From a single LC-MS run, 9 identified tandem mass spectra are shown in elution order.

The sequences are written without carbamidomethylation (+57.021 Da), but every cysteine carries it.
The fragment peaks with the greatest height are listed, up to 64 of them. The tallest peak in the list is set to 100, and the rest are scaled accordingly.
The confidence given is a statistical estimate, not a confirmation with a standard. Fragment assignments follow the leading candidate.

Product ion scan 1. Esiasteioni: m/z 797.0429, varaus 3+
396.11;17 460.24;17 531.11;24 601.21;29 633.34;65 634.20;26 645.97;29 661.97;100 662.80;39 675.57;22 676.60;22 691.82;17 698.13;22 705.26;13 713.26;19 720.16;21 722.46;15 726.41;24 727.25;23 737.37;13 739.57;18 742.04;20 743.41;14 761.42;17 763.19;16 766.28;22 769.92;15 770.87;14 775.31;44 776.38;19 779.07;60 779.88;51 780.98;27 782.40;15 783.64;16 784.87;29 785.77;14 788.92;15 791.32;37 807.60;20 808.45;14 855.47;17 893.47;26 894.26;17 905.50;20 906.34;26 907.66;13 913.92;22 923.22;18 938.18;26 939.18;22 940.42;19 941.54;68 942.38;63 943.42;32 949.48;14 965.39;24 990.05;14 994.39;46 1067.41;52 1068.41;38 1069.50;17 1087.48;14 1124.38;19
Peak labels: y(4) = 460.24 | y(7) +PYA = 791.32 | y(8) +D = 906.34 | y(11)²⁺ +PM(ox)D = 633.34 | y(12)²⁺ +G = 661.97 | y(13)²⁺ +E = 726.41 | b(6) = 775.31 | b(8) +YE = 1067.41 | b(9) +G = 1124.38 | b(16)²⁺ = 965.39 | y(5) or b(4)-NH3 = 531.11 | b(6) M+1 = 776.38 | b(8) M+1 = 1068.41
Putative peptide: YRVENLYEGPM(ox)DDPYATAIR (confidence 90%)
Formula: C105H157N27O35S
Precursor mass error: +0.5 ppm
Share of listed intensity explained: 29%
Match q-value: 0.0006

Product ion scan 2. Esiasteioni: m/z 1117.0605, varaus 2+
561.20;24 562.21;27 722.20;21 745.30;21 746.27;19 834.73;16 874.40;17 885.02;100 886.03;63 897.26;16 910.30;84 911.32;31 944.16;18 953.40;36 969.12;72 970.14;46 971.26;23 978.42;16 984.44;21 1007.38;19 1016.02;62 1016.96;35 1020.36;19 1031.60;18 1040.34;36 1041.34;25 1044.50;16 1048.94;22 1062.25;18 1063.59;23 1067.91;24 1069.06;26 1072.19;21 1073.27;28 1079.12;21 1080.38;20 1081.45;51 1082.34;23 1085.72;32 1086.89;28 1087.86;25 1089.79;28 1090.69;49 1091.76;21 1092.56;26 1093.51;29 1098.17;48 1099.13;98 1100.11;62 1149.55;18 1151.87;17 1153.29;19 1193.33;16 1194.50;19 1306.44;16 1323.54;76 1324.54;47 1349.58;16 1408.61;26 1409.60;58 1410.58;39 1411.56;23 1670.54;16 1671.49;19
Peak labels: y(9) = 910.30 | y(12) +PAD = 1193.33 | y(13) +R = 1349.58 | y(19)²⁺ = 1016.02 | y(20)²⁺ +M = 1081.45 | b(9) = 1040.34 | b(12) +PAD = 1323.54 | y(7)-NH3 = 722.20 | b(12)-NH3 = 1306.44 | y(9) M+1 = 911.32 | b(9) M+1 = 1041.34 | b(12) M+1 = 1324.54
Putative peptide: AMPNILMLRPADGNETAGAYK (confidence 90%)
Formula: C96H157N27O30S2
Precursor mass error: +1.5 ppm
Share of listed intensity explained: 23%
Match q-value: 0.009

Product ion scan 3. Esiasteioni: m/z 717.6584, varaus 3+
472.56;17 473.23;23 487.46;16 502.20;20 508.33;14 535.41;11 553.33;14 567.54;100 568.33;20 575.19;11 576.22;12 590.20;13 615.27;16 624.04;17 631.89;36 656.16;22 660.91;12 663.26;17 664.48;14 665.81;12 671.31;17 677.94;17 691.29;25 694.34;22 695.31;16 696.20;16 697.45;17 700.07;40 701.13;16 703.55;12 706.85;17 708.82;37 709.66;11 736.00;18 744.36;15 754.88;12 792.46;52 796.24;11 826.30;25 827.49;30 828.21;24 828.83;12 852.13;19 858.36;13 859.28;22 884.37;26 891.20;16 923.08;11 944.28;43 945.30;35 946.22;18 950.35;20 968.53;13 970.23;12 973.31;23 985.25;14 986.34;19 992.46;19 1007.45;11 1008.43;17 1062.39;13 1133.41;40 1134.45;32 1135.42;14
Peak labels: y(7) = 944.28 | y(8)²⁺ +A = 508.33 | y(10)²⁺ +FY = 663.26 | y(16)²⁺ = 1007.45 | b(7) = 826.30 | b(8) +F = 973.31 | b(8)²⁺ = 487.46 | b(15)²⁺ = 923.08
Putative peptide: HDFVVVEFYAPWCGHCK (confidence 90%)
Formula: C100H135N25O25S2
Precursor mass error: +1.5 ppm
Share of listed intensity explained: 12%
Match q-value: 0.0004

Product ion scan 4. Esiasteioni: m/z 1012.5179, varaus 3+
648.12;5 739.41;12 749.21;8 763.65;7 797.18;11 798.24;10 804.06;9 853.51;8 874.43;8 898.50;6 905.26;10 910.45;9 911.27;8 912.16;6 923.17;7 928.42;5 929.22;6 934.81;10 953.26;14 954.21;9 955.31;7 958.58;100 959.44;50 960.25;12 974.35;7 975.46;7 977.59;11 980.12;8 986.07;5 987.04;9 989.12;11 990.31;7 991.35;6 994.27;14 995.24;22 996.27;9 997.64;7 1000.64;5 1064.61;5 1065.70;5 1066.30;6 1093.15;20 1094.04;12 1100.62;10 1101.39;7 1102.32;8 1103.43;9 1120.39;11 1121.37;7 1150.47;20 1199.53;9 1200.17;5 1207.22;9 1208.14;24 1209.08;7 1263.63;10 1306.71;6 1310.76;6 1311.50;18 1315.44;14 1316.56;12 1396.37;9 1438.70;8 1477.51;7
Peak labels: y(7) = 797.18 | y(13)²⁺ = 739.41 | y(14)²⁺ +E = 804.06 | y(15)²⁺ +V = 853.51 | y(16)²⁺ +I = 910.45 | y(17)²⁺ +P = 958.58 | y(19)²⁺ +LV = 1064.61 | y(20)²⁺ +G = 1093.15 | y(21)²⁺ +N = 1150.47 | y(24)²⁺ +SQD = 1315.44 | y(26)³⁺ +AT = 934.81 | b(11)-NH3 = 1103.43 | b(12)-H2O = 1199.53 | b(11) or b(21)²⁺ = 1120.39
Putative peptide: YAATSQDNGLVPIVEPEILLDGEHGIER (confidence 90%)
Formula: C133H211N35O46
Precursor mass error: +2.3 ppm
Share of listed intensity explained: 34%
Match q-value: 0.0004

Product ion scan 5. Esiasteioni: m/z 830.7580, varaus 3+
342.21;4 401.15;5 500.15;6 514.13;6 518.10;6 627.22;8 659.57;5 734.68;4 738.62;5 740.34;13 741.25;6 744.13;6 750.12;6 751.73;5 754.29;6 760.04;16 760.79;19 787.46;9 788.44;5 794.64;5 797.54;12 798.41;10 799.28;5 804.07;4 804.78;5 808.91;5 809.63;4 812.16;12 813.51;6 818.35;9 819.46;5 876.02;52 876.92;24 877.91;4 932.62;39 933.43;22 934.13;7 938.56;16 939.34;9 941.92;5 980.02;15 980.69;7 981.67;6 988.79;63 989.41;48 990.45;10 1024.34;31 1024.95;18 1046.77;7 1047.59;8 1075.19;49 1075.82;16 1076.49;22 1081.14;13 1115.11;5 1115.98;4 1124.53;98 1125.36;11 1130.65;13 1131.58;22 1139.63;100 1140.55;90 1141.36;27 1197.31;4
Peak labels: y(7) = 797.54 | y(13)²⁺ = 760.79 | y(14)²⁺ +D = 818.35 | y(16)²⁺ +LD = 932.62 | y(17)²⁺ +L = 988.79 | y(19)²⁺ +GD = 1075.19 | y(20)²⁺ +E = 1139.63 | y(20)³⁺ = 760.04 | b(3) +VIE = 342.21 | b(5) +GD = 514.13 | b(6) +L = 627.22 | b(20)²⁺ = 1124.53 | y(17)-H2O²⁺ = 980.02 | y(20)-H2O²⁺ = 1130.65 | y(6) or b(7) = 740.34 | y(15)²⁺ or b(16)²⁺ = 876.02
Putative peptide: VIEGDLLDDYQSMTIGFHVIPK (confidence 90%)
Formula: C113H176N26O35S
Precursor mass error: +0.4 ppm
Share of listed intensity explained: 48%
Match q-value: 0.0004

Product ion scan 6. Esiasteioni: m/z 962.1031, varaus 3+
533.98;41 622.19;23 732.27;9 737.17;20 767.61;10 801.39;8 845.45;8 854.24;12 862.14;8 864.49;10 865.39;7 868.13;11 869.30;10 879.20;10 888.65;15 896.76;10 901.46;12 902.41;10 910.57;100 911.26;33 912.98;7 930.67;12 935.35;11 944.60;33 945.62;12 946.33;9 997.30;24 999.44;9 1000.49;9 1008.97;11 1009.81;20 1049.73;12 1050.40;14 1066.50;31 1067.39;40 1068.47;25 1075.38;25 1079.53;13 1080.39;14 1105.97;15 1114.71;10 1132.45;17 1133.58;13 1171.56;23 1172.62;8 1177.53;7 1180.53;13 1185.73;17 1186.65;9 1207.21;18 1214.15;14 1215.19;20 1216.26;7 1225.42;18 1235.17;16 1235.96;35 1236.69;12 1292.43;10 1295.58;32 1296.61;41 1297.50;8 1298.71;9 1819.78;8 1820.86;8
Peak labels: y(5) = 622.19 | y(6) +D = 737.17 | y(7) +M = 868.13 | y(8) +E = 997.30 | y(14)²⁺ = 845.45 | y(18)²⁺ = 1079.53 | y(20)²⁺ +PD = 1185.73 | y(21)²⁺ +G = 1214.15 | y(22)²⁺ +Y = 1295.58 | y(23)³⁺ +F = 912.98 | b(16)²⁺ = 944.60 | b(17)²⁺ +E = 1008.97 | b(19)²⁺ +MD = 1132.45 | b(10)-H2O = 1177.53 | b(16)-H2O²⁺ = 935.35
Putative peptide: FFYGPDTYFGHEVTLLEMDGQFDR (confidence 90%)
Formula: C134H182N30O40S
Precursor mass error: +0.8 ppm
Share of listed intensity explained: 23%
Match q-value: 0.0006

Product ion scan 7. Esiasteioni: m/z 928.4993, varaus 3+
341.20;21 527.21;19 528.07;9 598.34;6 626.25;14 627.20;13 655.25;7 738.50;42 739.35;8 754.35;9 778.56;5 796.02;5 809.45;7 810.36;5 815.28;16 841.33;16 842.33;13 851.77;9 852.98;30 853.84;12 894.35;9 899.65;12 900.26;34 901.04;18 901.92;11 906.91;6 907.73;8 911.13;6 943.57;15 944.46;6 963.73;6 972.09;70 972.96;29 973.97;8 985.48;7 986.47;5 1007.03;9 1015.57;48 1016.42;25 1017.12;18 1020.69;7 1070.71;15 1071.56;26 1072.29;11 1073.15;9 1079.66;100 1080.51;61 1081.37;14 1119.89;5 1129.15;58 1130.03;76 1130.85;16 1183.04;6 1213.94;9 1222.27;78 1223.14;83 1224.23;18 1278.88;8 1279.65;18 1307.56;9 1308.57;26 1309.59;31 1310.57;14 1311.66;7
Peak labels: y(12)²⁺ = 738.50 | y(14)²⁺ +LI = 851.77 | y(15)²⁺ +P = 900.26 | y(16)²⁺ +S = 943.57 | y(17)²⁺ +G = 972.09 | y(18)²⁺ +S = 1015.57 | y(19)²⁺ +Q = 1079.66 | y(20)²⁺ +V = 1129.15 | y(21)²⁺ +W = 1222.27 | y(21)³⁺ = 815.28 | y(22)²⁺ +L = 1278.88 | y(22)³⁺ = 852.98 | b(3) +NLL = 341.20 | b(4) +W = 527.21 | b(5) +V = 626.25 | b(6) +Q = 754.35 | b(7) +S = 841.33 | b(9) +GS = 985.48 | b(12) +PLI = 1308.57 | y(19)-H2O²⁺ = 1070.71 | b(9) M+1 = 986.47
Putative peptide: NLLWVQSGSPLIPLSEFREPEIMK (confidence 90%)
Formula: C128H203N31O36S
Precursor mass error: +1.2 ppm
Share of listed intensity explained: 48%
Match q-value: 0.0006

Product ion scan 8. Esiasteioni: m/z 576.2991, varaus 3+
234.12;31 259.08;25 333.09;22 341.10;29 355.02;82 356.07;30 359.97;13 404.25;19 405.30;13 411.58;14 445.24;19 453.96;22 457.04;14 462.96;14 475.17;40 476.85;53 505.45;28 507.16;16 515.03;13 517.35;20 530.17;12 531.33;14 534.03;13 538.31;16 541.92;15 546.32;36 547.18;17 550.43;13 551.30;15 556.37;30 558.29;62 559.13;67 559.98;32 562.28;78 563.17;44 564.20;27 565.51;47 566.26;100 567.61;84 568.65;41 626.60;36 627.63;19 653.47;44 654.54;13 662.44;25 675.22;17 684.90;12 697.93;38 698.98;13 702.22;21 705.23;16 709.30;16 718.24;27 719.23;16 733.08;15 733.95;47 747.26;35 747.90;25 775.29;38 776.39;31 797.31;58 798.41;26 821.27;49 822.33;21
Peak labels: y(2) +SK = 234.12 | y(4) +AV = 404.25 | y(5) +A = 475.17 | y(6) +S = 562.28 | y(8) +GV = 718.24 | y(9) +G = 775.29 | b(7) = 821.27 | b(8)²⁺ +M = 476.85 | b(12)²⁺ = 626.60 | b(13)²⁺ +A = 662.44 | b(15)²⁺ +AV = 747.26 | y(3) or b(3) = 333.09 | y(14)²⁺ or b(14)²⁺ = 697.93 | y(8) M+1 = 719.23 | b(7) M+1 = 822.33
Putative peptide: NFAIDFLMGGVSAAVSK (confidence 98%)
Formula: C78H123N19O23S
Precursor mass error: -0.3 ppm
Share of listed intensity explained: 27%
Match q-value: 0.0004

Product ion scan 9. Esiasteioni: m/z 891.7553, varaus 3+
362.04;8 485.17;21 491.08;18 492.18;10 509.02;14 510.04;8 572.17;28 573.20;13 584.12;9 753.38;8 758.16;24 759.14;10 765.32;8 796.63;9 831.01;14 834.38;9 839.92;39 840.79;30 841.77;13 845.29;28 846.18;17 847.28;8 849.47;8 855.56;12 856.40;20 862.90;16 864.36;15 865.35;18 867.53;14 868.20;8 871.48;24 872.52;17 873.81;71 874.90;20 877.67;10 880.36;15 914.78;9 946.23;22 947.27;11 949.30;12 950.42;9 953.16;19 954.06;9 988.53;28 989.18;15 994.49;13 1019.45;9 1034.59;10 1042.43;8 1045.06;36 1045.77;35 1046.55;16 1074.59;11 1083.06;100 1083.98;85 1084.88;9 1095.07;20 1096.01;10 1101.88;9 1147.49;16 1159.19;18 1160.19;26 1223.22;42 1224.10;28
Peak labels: y(3) +FYR = 485.17 | y(4) +S = 572.17 | y(5) +W = 758.16 | y(6) +S = 845.29 | y(7) +T = 946.23 | y(13)²⁺ = 796.63 | y(18)²⁺ = 1034.59 | y(19)²⁺ +P = 1083.06 | y(20)²⁺ +E = 1147.49 | b(4) = 509.02 | b(8) = 871.48 | b(16)²⁺ = 864.36 | b(17)²⁺ +T = 914.78 | b(20)²⁺ +SWS = 1095.07 | b(3)-H2O = 362.04 | b(4)-H2O = 491.08 | y(8)-NH3 or b(19)-H2O²⁺ = 1042.43 | y(4) M+1 = 573.20 | y(5) M+1 = 759.14 | y(6) M+1 = 846.18 | y(7) M+1 = 947.27
Putative peptide: DYTEPPPAPLFEAGELTSWSFYR (confidence 90%)
Formula: C126H173N27O38
Precursor mass error: +0.2 ppm
Share of listed intensity explained: 34%
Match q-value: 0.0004

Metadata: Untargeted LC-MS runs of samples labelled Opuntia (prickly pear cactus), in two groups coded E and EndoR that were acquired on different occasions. The protein sample was treated with trypsin for digestion. The experiment used CID for fragmentation. Fragment tolerance: 0.5 m/z.